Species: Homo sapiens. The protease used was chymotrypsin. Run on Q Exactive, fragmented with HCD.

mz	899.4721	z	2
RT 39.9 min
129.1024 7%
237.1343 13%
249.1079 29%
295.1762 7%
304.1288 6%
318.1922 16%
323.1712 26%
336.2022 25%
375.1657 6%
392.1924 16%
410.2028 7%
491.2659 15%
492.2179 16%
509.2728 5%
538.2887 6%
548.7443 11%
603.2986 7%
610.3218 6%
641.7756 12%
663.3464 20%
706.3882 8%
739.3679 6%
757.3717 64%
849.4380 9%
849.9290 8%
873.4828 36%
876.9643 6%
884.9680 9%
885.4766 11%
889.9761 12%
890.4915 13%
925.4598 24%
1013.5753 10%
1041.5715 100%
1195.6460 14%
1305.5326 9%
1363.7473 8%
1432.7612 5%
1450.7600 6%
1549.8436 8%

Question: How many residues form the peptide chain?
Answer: Length: 18 residues.

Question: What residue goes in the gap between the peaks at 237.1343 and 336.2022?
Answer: Observed 99.0679, residue mass 99.0684, matched to valine (V).

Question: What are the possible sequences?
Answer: HVVPTEPLPAPGPASVTE
How sure: confident, 99%
Runners-up: none found

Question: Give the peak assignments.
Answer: b_2+ = 237.1343; y_2+ = 249.1079; b_3-H2O+ = 318.1922; internal-PAPG = 323.1712; b_3+ = 336.2022; internal-PGPAS = 410.2028; internal-PGPASV = 509.2728; internal-PTEPL = 538.2887; y_6+ = 603.2986; b_6+ = 663.3464; y_8-H2O+ = 739.3679; y_8+ = 757.3717; b_8+ = 873.4828; y_10+ = 925.4598; a_10+ = 1013.5753; b_10+ = 1041.5715; b_12+ = 1195.6460; b_14+ = 1363.7473; b_15-H2O+ = 1432.7612; b_15+ = 1450.7600; b_16+ = 1549.8436